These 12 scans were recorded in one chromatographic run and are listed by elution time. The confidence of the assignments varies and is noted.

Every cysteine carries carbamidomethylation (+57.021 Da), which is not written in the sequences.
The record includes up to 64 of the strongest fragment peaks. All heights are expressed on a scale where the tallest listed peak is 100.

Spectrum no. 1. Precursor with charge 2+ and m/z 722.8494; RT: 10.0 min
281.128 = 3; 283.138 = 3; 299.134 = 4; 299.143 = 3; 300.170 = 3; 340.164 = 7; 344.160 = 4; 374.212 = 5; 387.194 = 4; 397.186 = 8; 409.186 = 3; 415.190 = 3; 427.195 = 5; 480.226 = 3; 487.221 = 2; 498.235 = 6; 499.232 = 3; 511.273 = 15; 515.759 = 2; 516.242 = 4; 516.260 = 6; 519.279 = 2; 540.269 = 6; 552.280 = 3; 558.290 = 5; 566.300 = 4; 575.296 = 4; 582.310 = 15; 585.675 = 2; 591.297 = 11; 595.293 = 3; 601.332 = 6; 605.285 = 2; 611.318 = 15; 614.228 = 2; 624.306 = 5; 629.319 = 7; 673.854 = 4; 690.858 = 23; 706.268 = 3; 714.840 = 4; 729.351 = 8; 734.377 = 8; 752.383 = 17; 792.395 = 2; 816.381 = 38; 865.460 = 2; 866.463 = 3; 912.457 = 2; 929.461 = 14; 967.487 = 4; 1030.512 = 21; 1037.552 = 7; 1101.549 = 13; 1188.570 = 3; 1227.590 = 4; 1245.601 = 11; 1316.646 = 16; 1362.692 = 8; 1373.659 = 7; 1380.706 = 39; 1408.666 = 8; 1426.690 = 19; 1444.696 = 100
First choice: AGAGSATLSM[Oxidation]AHAGAR, probability 99%
What each peak is:
374.21  y4
511.27  y5
582.31  y6
729.35  y7
816.38  y8
929.46  y9
1030.51  y10
515.76  y10²⁺
1101.55  y11
1188.57  y12
1245.60  y13
1316.65  y14
1373.66  y15
344.16  b5
415.19  b6
516.24  b7
629.32  b8
752.38  y8-CH4SO
865.46  y9-CH4SO
1037.55  y11-CH4SO
1227.59  y13-H2O
397.19  b6-H2O
498.24  b7-H2O
611.32  b8-H2O
601.33  a8
690.86  precursor-CH4SO²⁺
1444.70  precursor

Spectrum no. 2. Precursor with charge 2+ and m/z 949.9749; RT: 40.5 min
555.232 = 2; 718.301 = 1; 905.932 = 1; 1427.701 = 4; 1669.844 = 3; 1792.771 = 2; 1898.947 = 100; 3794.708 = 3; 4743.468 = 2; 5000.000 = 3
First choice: TQNKPVGETILYYGCR, probability 90%
What each peak is:
555.23  y4
718.30  y5
1427.70  y12
1669.84  y14
1898.95  precursor

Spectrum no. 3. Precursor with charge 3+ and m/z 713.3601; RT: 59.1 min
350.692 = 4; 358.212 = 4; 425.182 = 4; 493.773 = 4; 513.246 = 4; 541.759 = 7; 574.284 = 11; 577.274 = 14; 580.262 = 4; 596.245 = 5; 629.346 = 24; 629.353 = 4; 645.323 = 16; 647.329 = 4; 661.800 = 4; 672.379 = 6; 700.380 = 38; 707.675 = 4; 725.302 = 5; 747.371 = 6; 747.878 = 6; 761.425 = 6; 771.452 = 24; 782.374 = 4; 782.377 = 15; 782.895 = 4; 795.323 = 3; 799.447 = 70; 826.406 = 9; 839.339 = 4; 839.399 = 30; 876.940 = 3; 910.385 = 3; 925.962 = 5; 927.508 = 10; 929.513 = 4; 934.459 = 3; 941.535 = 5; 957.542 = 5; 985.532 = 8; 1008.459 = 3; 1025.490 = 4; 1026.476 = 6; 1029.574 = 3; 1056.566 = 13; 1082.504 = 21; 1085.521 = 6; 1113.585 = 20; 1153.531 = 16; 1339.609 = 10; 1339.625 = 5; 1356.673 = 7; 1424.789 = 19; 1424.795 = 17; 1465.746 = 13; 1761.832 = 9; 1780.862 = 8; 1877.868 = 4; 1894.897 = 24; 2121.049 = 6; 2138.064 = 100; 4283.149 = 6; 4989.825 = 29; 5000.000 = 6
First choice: RFPVEAVWAGWGHASENPK, probability 99%
What each peak is:
358.21  y3
574.28  y5
645.32  y6
782.38  y7
839.40  y8
1025.49  y9
513.25  y9²⁺
1082.50  y10
541.76  y10²⁺
1153.53  y11
577.27  y11²⁺
1339.63  y12
629.35  b5
700.38  b6
350.69  b6²⁺
799.45  b7
985.53  b8
1056.57  b9
1113.59  b10
1356.67  b12
747.37  b13²⁺
782.90  b14²⁺
826.41  b15²⁺
1780.86  b16
1894.90  b17
1008.46  y9-NH3
661.80  y12-NH3²⁺
1877.87  b17-NH3
771.45  a7
707.68  precursor-NH3³⁺
2138.06  precursor
425.18  int(HASE)
747.88  b13²⁺ 13C

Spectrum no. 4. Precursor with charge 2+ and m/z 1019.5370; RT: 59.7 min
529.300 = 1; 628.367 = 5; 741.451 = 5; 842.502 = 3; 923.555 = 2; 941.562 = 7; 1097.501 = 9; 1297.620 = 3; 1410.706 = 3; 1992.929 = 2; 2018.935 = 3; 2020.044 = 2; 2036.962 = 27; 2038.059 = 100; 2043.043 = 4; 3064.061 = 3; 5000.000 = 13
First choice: KISEAVITVPAYFNDSQR, probability 90%
What each peak is:
1097.50  y9
1297.62  y11
1410.71  y12
529.30  b5
628.37  b6
741.45  b7
842.50  b8
941.56  b9
923.56  b9-H2O
2038.06  precursor

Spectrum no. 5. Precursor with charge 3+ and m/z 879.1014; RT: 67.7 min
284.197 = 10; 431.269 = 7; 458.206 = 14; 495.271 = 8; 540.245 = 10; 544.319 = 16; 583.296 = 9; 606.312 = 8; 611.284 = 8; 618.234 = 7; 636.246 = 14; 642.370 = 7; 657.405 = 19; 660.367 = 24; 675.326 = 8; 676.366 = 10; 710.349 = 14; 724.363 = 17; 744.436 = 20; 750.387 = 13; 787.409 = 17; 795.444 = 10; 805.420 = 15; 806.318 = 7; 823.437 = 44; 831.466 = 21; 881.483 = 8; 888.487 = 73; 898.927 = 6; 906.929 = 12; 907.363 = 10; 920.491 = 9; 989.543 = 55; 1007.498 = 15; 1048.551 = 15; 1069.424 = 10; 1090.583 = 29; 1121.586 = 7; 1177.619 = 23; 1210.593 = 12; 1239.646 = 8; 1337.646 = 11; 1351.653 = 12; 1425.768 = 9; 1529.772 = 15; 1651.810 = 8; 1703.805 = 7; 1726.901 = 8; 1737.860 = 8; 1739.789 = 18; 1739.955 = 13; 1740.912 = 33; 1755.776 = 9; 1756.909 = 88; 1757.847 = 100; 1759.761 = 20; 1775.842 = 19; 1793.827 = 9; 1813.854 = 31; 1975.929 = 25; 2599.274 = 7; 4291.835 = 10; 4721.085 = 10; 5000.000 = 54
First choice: VIAFTQYPQYSCSTTGSSLNAIAR, probability 99%
What each peak is:
544.32  y5
657.41  y6
744.44  y7
831.47  y8
888.49  y9
989.54  y10
495.27  y10²⁺
1090.58  y11
1177.62  y12
1337.65  y13
906.93  y17²⁺
1975.93  y18
284.20  b3
431.27  b4
660.37  b6
823.44  b7
920.49  b8
1048.55  b9
642.37  b6-H2O
805.42  b7-H2O
795.44  a7
540.25  int(FTQY)
636.25  int(PQYSC)

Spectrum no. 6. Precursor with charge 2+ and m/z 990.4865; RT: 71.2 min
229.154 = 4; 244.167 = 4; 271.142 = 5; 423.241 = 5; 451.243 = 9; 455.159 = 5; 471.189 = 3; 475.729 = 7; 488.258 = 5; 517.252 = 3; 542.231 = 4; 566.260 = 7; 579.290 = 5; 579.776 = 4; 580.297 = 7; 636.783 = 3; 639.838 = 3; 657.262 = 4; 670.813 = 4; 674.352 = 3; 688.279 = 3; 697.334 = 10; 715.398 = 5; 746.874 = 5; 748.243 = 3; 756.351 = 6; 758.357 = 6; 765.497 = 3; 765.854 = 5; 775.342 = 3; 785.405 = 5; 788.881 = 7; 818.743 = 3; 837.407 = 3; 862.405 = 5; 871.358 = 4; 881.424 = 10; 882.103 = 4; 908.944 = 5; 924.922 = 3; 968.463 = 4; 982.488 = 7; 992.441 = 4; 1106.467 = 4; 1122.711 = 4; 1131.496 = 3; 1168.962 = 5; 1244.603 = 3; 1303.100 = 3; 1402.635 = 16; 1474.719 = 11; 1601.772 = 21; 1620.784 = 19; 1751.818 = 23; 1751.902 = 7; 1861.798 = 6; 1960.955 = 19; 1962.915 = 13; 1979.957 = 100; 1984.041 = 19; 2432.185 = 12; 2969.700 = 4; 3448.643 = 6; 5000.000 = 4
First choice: RTHNGESVSYLFTQMPL, probability 99%
What each peak is:
229.15  y2
488.26  y4
881.42  b8
968.46  b9
1131.50  b10
566.26  b10²⁺
1244.60  b11
746.87  b13²⁺
1620.78  b14
1751.82  b15
924.92  b16²⁺
475.73  b9-H2O²⁺
1474.72  b13-H2O
1979.96  precursor

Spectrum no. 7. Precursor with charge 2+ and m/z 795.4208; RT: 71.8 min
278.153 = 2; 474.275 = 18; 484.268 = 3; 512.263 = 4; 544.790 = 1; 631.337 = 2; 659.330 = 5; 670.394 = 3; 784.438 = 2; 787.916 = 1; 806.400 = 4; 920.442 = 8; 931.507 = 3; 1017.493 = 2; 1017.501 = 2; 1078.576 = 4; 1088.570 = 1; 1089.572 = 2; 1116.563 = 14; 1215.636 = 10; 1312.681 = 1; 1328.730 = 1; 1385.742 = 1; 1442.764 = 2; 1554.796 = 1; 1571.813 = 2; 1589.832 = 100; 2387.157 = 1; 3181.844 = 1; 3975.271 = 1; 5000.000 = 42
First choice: FGGLHFFNPVPVMK, probability 99%
What each peak is:
278.15  y2
474.28  y4
670.39  y6
784.44  y7
931.51  y8
1078.58  y9
1215.64  y10
1328.73  y11
1385.74  y12
1442.76  y13
512.26  b5
659.33  b6
806.40  b7
920.44  b8
1017.49  b9
1116.56  b10
1312.68  b12
484.27  a5
631.34  a6
1088.57  a10
1589.83  precursor

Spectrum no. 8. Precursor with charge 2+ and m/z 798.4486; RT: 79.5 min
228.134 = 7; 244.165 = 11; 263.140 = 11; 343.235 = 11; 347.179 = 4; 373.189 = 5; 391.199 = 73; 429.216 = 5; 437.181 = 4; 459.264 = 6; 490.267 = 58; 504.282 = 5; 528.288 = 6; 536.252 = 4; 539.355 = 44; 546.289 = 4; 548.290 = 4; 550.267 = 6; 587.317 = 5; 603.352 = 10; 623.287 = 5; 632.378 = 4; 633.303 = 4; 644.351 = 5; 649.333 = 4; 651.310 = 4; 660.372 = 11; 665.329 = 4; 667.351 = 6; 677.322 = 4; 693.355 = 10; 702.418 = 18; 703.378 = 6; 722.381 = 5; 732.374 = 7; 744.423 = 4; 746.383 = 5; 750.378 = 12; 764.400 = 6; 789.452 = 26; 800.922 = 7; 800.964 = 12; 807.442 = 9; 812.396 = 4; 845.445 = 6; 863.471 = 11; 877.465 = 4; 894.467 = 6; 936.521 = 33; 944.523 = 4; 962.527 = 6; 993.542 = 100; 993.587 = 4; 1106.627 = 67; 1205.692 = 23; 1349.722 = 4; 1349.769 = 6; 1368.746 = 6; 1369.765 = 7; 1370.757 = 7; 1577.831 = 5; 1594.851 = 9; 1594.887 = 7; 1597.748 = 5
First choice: NIYVIGFSYPVVPK, probability 99%
What each peak is:
244.17  y2
343.24  y3
539.36  y5
702.42  y6
789.45  y7
936.52  y8
993.54  y9
1106.63  y10
1205.69  y11
1368.75  y12
228.13  b2
391.20  b3
490.27  b4
603.35  b5
660.37  b6
807.44  b7
894.47  b8
373.19  b3-H2O
632.38  a6
263.14  int(YV)
459.26  int(YPVV)

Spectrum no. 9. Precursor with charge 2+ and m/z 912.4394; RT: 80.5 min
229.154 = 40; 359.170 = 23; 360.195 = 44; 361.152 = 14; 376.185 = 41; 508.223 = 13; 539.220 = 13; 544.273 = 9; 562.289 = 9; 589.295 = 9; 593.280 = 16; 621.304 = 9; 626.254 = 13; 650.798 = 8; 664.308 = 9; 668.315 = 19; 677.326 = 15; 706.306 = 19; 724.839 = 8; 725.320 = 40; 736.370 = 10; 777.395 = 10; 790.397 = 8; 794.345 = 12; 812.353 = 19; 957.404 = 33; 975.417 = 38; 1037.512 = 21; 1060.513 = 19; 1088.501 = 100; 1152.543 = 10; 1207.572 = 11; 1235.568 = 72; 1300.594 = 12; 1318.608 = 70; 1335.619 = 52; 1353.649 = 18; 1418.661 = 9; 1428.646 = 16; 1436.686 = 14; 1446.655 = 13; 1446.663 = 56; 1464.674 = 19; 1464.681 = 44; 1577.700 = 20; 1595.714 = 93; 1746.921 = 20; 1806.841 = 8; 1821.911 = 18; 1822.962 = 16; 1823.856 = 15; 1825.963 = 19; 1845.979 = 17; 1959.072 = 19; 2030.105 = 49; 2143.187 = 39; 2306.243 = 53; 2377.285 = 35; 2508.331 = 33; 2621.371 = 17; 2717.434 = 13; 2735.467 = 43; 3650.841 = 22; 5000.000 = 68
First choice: THNGESVSYLFTQMPL, probability 99%
What each peak is:
229.15  y2
360.20  y3
589.30  y5
736.37  y6
539.22  b5
626.25  b6
725.32  b7
812.35  b8
975.42  b9
1088.50  b10
1235.57  b11
1464.67  b13
1595.71  b14
794.35  b8-H2O
957.40  b9-H2O
1318.61  b12-H2O
1446.66  b13-H2O
1577.70  b14-H2O
1207.57  a11
1436.69  a13
1823.86  precursor
361.15  int(TQM)
508.22  int(FTQM)

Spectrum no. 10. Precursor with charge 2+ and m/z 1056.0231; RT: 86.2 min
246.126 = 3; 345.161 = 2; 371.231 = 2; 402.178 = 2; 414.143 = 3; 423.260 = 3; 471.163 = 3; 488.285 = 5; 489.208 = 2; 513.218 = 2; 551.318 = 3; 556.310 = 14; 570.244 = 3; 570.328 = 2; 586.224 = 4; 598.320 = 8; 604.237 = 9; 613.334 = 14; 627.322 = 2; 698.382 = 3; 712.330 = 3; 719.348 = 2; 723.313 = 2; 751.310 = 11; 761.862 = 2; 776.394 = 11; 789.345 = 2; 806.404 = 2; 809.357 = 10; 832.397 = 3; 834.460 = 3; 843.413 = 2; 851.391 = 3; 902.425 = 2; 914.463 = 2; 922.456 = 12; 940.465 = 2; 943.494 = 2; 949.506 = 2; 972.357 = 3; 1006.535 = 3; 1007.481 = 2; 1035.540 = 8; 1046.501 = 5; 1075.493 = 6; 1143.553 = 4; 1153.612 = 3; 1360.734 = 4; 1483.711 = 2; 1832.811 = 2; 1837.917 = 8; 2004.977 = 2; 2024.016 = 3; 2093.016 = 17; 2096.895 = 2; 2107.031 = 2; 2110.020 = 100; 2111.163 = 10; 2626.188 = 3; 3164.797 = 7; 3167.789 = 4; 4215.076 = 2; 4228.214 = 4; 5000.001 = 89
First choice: CLAGSDFPNLLFYGPPGTGK, probability 99%
What each peak is:
556.31  y6
613.33  y7
776.39  y8
1360.73  y13
1837.92  y18
345.16  b3
402.18  b4
489.21  b5
604.24  b6
751.31  b7
1075.49  b10
586.22  b6-H2O
246.13  a2
723.31  a7

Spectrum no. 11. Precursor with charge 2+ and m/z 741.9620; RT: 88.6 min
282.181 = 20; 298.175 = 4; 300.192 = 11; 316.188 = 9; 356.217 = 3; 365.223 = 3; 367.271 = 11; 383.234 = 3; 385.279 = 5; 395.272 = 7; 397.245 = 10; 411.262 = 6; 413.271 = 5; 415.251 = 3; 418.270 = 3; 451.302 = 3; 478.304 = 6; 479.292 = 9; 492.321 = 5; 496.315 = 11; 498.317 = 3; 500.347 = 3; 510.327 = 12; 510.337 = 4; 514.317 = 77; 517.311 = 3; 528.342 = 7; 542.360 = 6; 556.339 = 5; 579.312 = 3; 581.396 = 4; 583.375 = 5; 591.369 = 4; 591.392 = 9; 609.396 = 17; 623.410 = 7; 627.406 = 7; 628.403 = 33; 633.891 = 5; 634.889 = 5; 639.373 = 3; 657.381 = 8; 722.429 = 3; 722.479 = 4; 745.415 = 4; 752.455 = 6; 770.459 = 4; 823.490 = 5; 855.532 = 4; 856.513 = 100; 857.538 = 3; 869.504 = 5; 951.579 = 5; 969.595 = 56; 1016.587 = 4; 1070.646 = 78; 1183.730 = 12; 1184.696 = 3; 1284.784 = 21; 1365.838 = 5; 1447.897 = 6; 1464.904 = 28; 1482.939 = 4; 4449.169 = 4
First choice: VVTLTLIDLPGLTK, probability 50%; or VVTLTLIDLPGITK, probability 50%
I/L variants: identical fragment masses.
What each peak is (best match):
418.27  y4
628.40  y6
856.51  y8
969.60  y9
1070.65  y10
1183.73  y11
1284.78  y12
300.19  b3
413.27  b4
514.32  b5
627.41  b6
855.53  b8
951.58  y9-H2O
633.89  y12-H2O²⁺
1365.84  y13-H2O
282.18  b3-H2O
395.27  b4-H2O
496.32  b5-H2O
609.40  b6-H2O
722.48  b7-H2O
385.28  a4
298.18  int(TLT-H2O)
316.19  int(TLT)

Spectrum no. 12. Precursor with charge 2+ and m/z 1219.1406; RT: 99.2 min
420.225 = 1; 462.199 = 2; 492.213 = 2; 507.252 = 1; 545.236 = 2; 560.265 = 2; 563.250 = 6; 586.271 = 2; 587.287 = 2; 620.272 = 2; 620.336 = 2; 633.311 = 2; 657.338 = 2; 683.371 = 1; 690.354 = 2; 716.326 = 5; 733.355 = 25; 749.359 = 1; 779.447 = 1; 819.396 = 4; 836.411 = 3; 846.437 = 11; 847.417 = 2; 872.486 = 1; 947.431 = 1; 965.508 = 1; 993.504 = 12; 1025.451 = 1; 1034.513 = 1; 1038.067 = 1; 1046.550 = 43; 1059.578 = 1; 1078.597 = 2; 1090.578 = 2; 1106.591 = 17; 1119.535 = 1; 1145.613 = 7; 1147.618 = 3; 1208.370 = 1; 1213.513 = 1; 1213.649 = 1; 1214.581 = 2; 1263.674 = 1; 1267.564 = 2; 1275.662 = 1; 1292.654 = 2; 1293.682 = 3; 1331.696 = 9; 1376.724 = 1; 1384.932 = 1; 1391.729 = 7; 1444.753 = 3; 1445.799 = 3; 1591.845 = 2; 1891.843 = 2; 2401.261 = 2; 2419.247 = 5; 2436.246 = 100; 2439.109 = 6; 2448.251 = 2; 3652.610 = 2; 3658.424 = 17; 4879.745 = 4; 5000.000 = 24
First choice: AYEQAGILFLWVPITDLSSTGR, probability 99%
What each peak is:
420.23  y4
507.25  y5
620.34  y6
836.41  y8
1046.55  y10
1145.61  y11
1331.70  y12
1591.85  y14
492.21  b4
563.25  b5
620.27  b6
733.36  b7
846.44  b8
993.50  b9
1106.59  b10
1292.65  b11
1391.73  b12
819.40  y8-NH3
657.34  y12-H2O²⁺
545.24  b5-H2O
716.33  b7-NH3
1275.66  b11-NH3
965.51  a9
1078.60  a10

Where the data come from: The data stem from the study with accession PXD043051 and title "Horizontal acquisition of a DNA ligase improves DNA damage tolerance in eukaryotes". The sample was obtained from Adineta vaga. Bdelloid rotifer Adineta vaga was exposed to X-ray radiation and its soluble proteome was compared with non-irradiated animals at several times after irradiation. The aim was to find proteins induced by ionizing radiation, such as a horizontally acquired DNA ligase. Recorded for this sample: material: whole animal soluble protein extract. The proteins had been digested by trypsin. Mass spectrometer: timsTOF Pro.